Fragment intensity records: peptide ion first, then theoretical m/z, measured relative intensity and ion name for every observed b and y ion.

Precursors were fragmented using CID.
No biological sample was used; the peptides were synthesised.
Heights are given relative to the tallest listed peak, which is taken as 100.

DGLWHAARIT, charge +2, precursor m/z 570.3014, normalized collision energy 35
233.150   1 [y2+] / 286.140   8 [b3+] / 334.696   23 [y6++]
389.251   7 [y3+] / 427.735   38 [y7++] / 454.230   69 [b8++]
460.288   25 [y4+] / 472.219   10 [b4+] / 484.277   7 [y8++]
510.772   32 [b9++] / 512.788   100 [y9++] / 531.325   61 [y5+]
609.278   18 [b5+] / 668.384   72 [y6+] / 680.315   14 [b6+]
751.352   6 [b7+] / 854.463   17 [y7+] / 907.453   4 [b8+]
1020.537   1 [b9+]

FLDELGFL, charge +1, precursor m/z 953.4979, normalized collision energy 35
376.187   6 [b3+] / 449.276   4 [y4+] / 505.229   8 [b4+]
578.318   7 [y5+] / 618.313   16 [b5+] / 675.335   29 [b6+]
693.345   15 [y6+] / 806.429   23 [y7+] / 822.403   100 [b7+]

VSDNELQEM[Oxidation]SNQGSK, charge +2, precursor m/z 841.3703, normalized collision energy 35
291.166   13 [y3+] / 416.178   3 [b4+] / 419.225   7 [y4+]
533.268   19 [y5+] / 545.220   15 [b5+] / 569.264   5 [y10++]
620.300   49 [y6+] / 633.785   2 [y11++] / 658.304   24 [b6+]
690.807   15 [y12++] / 748.320   20 [y13++] / 767.335   51 [y7+]
786.363   29 [b7+] / 791.836   36 [y14++] / 896.378   100 [y8+]
915.405   10 [b8+] / 1024.436   85 [y9+] / 1062.441   16 [b9+]
1137.521   61 [y10+] / 1149.473   6 [b10+] / 1263.516   7 [b11+]
1266.563   15 [y11+] / 1380.606   3 [y12+] / 1391.574   24 [b12+]
1448.596   5 [b13+] / 1495.633   1 [y13+] / 1535.628   6 [b14+]

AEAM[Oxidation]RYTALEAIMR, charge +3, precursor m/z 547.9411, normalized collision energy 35
175.119   12 [y1+] / 201.087   10 [b2+] / 245.644   12 [y4++]
272.124   8 [b3+] / 288.134   7 [b5++] / 306.159   21 [y2+]
310.165   4 [y5++] / 366.707   25 [y6++] / 369.666   6 [b6++]
402.226   10 [y7++] / 419.159   37 [b4+] / 420.189   36 [b7++]
452.750   8 [y8++] / 455.708   33 [b8++] / 490.281   93 [y4+]
512.250   76 [b9++] / 534.281   11 [y9++] / 575.261   5 [b5+]
576.771   73 [b10++] / 612.332   75 [y10++] / 619.323   87 [y5+]
668.832   19 [b12++] / 685.850   12 [y11++] / 721.368   100 [y12++]
732.407   33 [y6+] / 734.352   29 [b13++] / 738.324   6 [b6+]
785.889   5 [y13++] / 803.444   20 [y7+] / 839.372   11 [b7+]
904.492   5 [y8+] / 910.409   23 [b8+] / 1023.493   7 [b9+]

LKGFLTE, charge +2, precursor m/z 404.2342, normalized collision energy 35
148.060   49 [y1+] / 242.186   41 [b2+] / 249.108   67 [y2+]
299.208   2 [b3+] / 330.708   9 [b6++] / 347.692   2 [y6++]
362.192   24 [y3+] / 446.276   20 [b4+] / 509.261   3 [y4+]
559.360   56 [b5+] / 566.282   49 [y5+] / 660.408   100 [b6+]
694.377   16 [y6+]

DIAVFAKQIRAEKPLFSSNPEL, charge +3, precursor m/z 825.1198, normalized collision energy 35
300.155   5 [b3+] / 358.197   14 [y3+] / 399.224   3 [b4+]
472.240   1 [y4+] / 546.292   1 [b5+] / 571.838   2 [b10++]
617.329   2 [b6+] / 646.304   3 [y6+] / 671.878   2 [b12++]
735.925   9 [b13++] / 744.396   2 [y13++] / 745.424   2 [b7+]
784.451   2 [b14++] / 793.373   2 [y7+] / 800.938   2 [y14++]
840.993   5 [b15++] / 864.968   5 [y15++] / 873.483   1 [b8+]
914.528   12 [b16++] / 929.015   6 [y16++] / 958.044   6 [b17++]
964.534   11 [y17++] / 986.567   1 [b9+] / 1001.560   10 [b18++]
1003.509   4 [y9+] / 1038.068   37 [y18++] / 1058.581   100 [b19++]
1087.602   10 [y19++] / 1123.121   18 [y20++] / 1131.604   2 [y10+]
1171.629   3 [b21++] / 1470.843   1 [b13+]

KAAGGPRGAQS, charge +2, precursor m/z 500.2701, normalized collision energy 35
200.139   1 [b2+] / 271.176   3 [b3+] / 328.198   1 [b4+]
348.201   2 [b8++] / 383.720   3 [b9++] / 385.219   8 [b5+]
436.223   7 [y10++] / 447.749   35 [b10++] / 482.272   100 [b6+]
518.268   3 [y5+] / 615.321   7 [y6+] / 672.342   7 [y7+]
729.364   14 [y8+] / 766.432   6 [b9+] / 800.401   30 [y9+]
871.438   27 [y10+] / 894.490   2 [b10+]

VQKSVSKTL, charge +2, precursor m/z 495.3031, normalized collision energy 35
228.134   49 [b2+] / 233.150   24 [y2+] / 315.184   2 [b6++]
356.229   7 [b3+] / 361.245   9 [y3+] / 379.232   15 [b7++]
381.740   21 [y7++] / 429.756   90 [b8++] / 443.261   9 [b4+]
445.769   20 [y8++] / 448.277   19 [y4+] / 542.330   12 [b5+]
547.345   10 [y5+] / 629.362   9 [b6+] / 634.377   64 [y6+]
757.457   63 [b7+] / 762.472   100 [y7+] / 858.504   2 [b8+]
890.531   1 [y8+]

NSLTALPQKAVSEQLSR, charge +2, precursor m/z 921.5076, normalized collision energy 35
315.166   1 [b3+] / 487.251   3 [b5+] / 503.294   3 [y4+]
600.335   3 [b6+] / 621.844   8 [y11++] / 632.336   2 [y5+]
678.386   5 [y12++] / 713.904   3 [y13++] / 719.368   9 [y6+]
764.428   7 [y14++] / 818.437   6 [y7+] / 820.970   3 [y15++]
864.486   2 [y16++] / 889.474   13 [y8+] / 1017.569   5 [y9+]
1024.579   2 [b10+] / 1123.647   4 [b11+] / 1145.627   2 [y10+]
1242.680   100 [y11+] / 1339.722   2 [b13+] / 1355.764   10 [y12+]
1426.801   5 [y13+] / 1527.849   3 [y14+]